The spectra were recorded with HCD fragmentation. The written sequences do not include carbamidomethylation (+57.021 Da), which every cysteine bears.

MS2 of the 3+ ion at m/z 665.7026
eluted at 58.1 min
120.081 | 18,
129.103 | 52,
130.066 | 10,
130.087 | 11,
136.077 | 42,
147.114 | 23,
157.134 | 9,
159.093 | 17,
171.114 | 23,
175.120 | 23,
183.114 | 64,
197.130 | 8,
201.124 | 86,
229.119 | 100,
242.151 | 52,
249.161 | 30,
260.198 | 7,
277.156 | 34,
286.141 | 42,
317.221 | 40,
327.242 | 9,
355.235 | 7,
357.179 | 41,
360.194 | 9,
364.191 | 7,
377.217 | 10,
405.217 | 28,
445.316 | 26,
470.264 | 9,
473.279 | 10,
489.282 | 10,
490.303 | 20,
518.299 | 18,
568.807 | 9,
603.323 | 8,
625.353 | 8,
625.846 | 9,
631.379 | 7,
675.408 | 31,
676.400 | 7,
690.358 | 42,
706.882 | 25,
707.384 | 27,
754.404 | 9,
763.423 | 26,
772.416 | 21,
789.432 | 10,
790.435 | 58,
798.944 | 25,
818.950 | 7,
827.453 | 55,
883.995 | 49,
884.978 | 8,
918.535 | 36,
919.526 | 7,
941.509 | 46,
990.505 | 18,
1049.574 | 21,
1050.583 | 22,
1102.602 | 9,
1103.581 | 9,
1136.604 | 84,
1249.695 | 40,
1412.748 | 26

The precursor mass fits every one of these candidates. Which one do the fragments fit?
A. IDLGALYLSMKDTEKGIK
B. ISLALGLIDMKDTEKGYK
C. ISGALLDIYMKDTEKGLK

Answer: A
Match counts for b and y ions: 21 for A, 3 for B and 11 for C.

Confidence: 0.99
What each peak is: y1-H2O 129.10, y1-NH3 130.09, imm Y 136.08, y1 147.11, int. LG 171.11, a2 201.12, b2 229.12, int. LGA 242.15, int. LY-CO 249.16, y2 260.20, int. LY 277.16, int. DLG 286.14, y3 317.22, int. LGAL 355.24, int. DLGA 357.18, int. YLS 364.19, int. GALY 405.22, y4 445.32, b5 470.26, y10²⁺ 568.81, y11²⁺ 625.35, y6 675.41, y12²⁺ 706.88, y12²⁺ 13C 707.38, y13²⁺ 763.42, y7 790.44, y14²⁺ 798.94, y15²⁺ 827.45, y16²⁺ 884.00, y8 918.54, y17²⁺ 941.51, y9 1049.57, y9 13C 1050.58, y10 1136.60, y11 1249.70, y12 1412.75